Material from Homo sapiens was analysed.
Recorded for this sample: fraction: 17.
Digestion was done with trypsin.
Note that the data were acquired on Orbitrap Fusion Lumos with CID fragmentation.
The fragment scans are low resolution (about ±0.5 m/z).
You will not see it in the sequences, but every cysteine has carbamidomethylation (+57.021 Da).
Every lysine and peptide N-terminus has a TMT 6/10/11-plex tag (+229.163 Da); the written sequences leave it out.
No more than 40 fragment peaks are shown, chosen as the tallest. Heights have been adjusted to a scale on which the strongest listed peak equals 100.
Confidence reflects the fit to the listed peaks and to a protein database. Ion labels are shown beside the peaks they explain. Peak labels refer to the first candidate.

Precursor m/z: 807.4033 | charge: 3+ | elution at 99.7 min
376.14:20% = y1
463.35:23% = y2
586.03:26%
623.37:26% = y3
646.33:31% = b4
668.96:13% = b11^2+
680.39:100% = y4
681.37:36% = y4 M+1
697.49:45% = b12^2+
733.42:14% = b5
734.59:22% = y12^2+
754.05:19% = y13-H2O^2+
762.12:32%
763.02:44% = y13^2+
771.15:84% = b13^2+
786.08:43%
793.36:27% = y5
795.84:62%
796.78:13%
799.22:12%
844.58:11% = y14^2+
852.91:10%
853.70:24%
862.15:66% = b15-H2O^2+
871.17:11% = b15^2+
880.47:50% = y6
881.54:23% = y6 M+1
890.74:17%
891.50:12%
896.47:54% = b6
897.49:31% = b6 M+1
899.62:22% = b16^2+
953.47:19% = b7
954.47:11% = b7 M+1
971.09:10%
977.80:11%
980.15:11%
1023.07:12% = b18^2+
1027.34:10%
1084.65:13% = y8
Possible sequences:
- APTFSYGPDGNGFSLGCSK (confidence 99%)
Elemental formula: C102[13C]8H164N24[15N]2O33S
Precursor error: -0.1 ppm
Protein: Palmitoyltransferase ZDHHC20 (ZDHHC20, Q5W0Z9)
Species: Homo sapiens
Precursor neutral mass: 2419.188 Da
Residues whose order the peaks leave open: A1-F4, P8-N11